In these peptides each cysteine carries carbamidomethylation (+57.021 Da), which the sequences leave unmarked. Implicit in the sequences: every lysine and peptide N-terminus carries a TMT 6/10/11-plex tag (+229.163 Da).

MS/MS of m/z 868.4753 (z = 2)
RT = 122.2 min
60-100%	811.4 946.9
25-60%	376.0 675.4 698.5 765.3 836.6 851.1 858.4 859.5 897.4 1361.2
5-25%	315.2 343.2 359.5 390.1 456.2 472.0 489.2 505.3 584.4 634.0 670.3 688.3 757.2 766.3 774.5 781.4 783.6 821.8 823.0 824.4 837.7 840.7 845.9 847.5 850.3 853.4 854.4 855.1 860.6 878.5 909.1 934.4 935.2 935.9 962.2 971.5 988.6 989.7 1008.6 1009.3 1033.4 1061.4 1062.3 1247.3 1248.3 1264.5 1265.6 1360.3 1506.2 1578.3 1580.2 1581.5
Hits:
1. ELSENCVWLK [99%]
PTMs: only the fixed ones | Precursor error: -1.1 ppm | Protein match: Protein diaphanous homolog 2 (Diaph2, O70566) | Species: Mus musculus | Observed mass: 1734.936 Da
Interpreted peaks:
y1	376.0
b2	472.0
y2	489.2
b4-18	670.3
y3	675.4
b4	688.3
y4-17	757.2
y4	774.5
prec-18(2+)	859.5
y5	934.4
b6	962.2
b7	1061.4
b8	1247.3
y8	1264.5
y8 iso1	1265.6

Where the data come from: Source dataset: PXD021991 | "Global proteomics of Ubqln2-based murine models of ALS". Species listed for the study: Homo sapiens and Mus musculus. The sample: material: hippocampus; tmt channels: Ubqln2 knockout and wild type littermates mixed; method: TMT10-plex SPS-MS3, Orbitrap Fusion; fraction: 8. Proteolysis: trypsin. Fragmentation type: CID. Low-resolution MS/MS; allow 0.5 m/z on fragment masses.